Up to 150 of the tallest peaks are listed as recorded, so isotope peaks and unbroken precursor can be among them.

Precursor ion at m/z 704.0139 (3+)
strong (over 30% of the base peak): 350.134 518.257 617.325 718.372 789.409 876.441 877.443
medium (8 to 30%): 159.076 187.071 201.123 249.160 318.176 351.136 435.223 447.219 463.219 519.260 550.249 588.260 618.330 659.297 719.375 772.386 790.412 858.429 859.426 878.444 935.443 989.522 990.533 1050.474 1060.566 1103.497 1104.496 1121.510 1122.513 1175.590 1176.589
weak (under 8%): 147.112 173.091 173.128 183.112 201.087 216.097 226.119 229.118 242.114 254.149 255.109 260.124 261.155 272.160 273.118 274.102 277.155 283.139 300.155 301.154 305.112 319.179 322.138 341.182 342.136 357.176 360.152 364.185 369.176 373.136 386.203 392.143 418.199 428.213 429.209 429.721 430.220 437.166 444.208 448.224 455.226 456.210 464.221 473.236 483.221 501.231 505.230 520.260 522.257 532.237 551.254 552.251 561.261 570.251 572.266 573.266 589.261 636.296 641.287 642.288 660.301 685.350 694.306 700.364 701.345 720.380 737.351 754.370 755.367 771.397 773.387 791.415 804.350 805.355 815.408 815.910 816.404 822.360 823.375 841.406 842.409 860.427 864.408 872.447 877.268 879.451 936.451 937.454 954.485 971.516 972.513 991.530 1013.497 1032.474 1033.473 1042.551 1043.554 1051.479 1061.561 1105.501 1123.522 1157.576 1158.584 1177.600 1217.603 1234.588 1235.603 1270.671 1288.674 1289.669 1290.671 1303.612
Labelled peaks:
147.112 y1+
159.076 a2+
173.091 internal-AT
173.128 internal-LS-CO
183.112 internal-LS-H2O
187.071 b2+
201.087 internal-AE
201.123 internal-LS
216.097 internal-SQ
229.118 internal-LD
242.114 internal-SAT-H2O
249.160 internal-YL-CO
254.149 internal-ALS-H2O
255.109 internal-GSQ-H2O
260.124 internal-SAT
261.155 y2+
272.160 internal-ALS
273.118 internal-GSQ
277.155 internal-YL
300.155 internal-LDA
301.154 y3-NH3+
318.176 y3+
319.179 y3+ 13C
322.138 a3+
350.134 b3+
351.136 b3+ 13C
357.176 internal-QLD
360.152 internal-SGSQ
364.185 internal-YLS
386.203 y8-H2O++
428.213 internal-QLDA
429.209 y4-H2O+
429.721 y9-H2O++
430.220 y9-H2O++ 13C
435.223 a4+
444.208 internal-SQLD
447.219 y4+
448.224 y4+ 13C
463.219 b4+
464.221 b4+ 13C
501.231 y5-NH3+
518.257 y5+
519.260 y5+ 13C
520.260 y5+ 13C2
522.257 a5+
532.237 b5-H2O+
550.249 b5+
551.254 b5+ 13C
617.325 y6+
618.330 y6+ 13C
694.306 b7+
700.364 y7-H2O+
701.345 y7-NH3+
718.372 y7+
719.375 y7+ 13C
720.380 y7+ 13C2
771.397 y8-H2O+
772.386 y8-NH3+
773.387 y8-NH3+ 13C
789.409 y8+
790.412 y8+ 13C
791.415 y8+ 13C2
804.350 b8-H2O+
805.355 b8-H2O+ 13C
815.408 y17-H2O++
815.910 y17-H2O++ 13C
822.360 b8+
858.429 y9-H2O+
859.426 y9-H2O+ 13C
860.427 y9-H2O+ 13C2
872.447 y18-NH3++
876.441 y9+
877.443 y9+ 13C
878.444 y9+ 13C2
879.451 y9+ 13C3
935.443 b9+
936.451 b9+ 13C
937.454 b9+ 13C2
971.516 y10-H2O+
972.513 y10-H2O+ 13C
989.522 y10+
990.533 y10+ 13C
991.530 y10+ 13C2
1042.551 y11-H2O+
1043.554 y11-H2O+ 13C
1050.474 b10+
1051.479 b10+ 13C
1060.566 y11+
1061.561 y11+ 13C
1103.497 b11-H2O+
1104.496 b11-H2O+ 13C
1105.501 b11-H2O+ 13C2
1121.510 b11+
1122.513 b11+ 13C
1123.522 b11+ 13C2
1157.576 y12-H2O+
1158.584 y12-H2O+ 13C
1175.590 y12+
1176.589 y12+ 13C
1177.600 y12+ 13C2
1234.588 b12+
1270.671 y13-H2O+
1288.674 y13+
1289.669 y13+ 13C
1290.671 y13+ 13C2
1303.612 b13-H2O+
Candidate peptides:
1. GEYLSGSQLDALSATVAEGNK: 99%
Molecular formula: C89H144N24O35 | Monoisotopic mass: 2109.0226 Da | Error: -1.3 ppm | Cleavages seen: 18 of 20 | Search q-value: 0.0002 | Protein: C-phycocyanin beta subunit (cpcB, Q54714) | Stretches of unproven order: G1-E2, G6-S7

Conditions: Derived from Synechocystis sp. PCC 6803 substr. GT-S. Experimental condition: treatment: BS3 chemical cross-linking. Peptides were produced with trypsin as the protease. Source instrument: Q Exactive HF.